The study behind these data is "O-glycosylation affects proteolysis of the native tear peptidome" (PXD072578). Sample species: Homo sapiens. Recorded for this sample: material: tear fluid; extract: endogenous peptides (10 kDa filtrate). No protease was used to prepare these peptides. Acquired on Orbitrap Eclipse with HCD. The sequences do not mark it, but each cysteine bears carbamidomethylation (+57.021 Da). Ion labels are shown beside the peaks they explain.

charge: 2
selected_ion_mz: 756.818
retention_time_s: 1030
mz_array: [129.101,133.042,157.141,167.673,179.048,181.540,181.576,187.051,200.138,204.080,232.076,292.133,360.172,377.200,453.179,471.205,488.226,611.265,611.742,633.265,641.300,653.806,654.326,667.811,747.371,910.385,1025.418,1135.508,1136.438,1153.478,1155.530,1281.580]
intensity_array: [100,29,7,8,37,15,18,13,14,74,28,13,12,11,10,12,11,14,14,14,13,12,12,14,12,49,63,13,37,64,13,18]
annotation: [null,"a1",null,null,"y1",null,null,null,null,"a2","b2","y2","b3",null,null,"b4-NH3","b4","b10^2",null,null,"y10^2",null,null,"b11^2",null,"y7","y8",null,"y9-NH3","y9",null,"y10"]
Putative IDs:
* CAKQDSCRSQLC - very high
Calculated mass: 1511.6279 Da; Share of listed intensity explained: 63%; Bond coverage: 6 of 11; From protein: Phospholipase A2, membrane associated (PLA2G2A, P14555); Residues: 97-108; Species: Homo sapiens; Order not fixed by the main ion series: C1-A2, S6-Q10